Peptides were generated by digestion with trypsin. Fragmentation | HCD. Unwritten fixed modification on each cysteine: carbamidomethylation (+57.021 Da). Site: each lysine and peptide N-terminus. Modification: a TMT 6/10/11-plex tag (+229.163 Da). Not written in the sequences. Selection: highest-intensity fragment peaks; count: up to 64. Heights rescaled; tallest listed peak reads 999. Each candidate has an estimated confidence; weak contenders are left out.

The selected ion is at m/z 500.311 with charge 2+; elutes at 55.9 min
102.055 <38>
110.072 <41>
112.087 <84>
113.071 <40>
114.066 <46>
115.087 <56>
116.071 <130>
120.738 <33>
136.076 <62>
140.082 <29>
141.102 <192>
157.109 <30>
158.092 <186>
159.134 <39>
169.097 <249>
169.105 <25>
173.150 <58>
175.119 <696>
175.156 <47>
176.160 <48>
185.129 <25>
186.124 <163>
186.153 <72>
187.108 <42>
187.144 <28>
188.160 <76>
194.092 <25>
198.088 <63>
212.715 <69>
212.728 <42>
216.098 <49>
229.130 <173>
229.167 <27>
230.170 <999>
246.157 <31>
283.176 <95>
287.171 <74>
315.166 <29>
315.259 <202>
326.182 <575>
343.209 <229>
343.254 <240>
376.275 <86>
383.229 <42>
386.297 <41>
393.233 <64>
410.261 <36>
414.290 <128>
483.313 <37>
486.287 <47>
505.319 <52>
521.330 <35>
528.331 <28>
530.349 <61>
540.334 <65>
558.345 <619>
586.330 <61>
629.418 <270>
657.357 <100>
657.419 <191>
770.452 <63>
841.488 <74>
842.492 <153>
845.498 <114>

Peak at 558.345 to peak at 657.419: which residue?
Gap 99.074: valine (V), residue mass 99.068.

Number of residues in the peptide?
It contains 8 residues.

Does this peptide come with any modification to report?
None.

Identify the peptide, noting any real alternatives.
LASGVPAR (confidence 99%)

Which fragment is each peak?
112.087 is immonium R-NH3, 141.102 is int(PA-CO), 157.109 is y1-H2O, 158.092 is y1-NH3, 169.097 is int(PA), 175.119 is y1, 198.088 is int(ASG-H2O), 216.098 is int(ASG), 229.130 is y2-NH3, 230.170 is whole tag, 246.157 is y2, 315.166 is int(ASGV), 315.259 is a1, 326.182 is y3-NH3, 343.209 is y3, 343.254 is b1, 386.297 is a2, 414.290 is b2, 483.313 is b3-H2O, 530.349 is a4, 540.334 is b4-H2O, 558.345 is b4, 586.330 is y6, 629.418 is a5, 657.419 is b5

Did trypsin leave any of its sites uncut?
No missed cleavages.

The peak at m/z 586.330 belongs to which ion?
m/z 586.330 corresponds to y6, i.e. the last 6 residues (SGVPAR), charge 1+.

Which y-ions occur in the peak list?
y1, y2, y3 and y6.

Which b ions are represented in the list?
b1, b2, b4 and b5.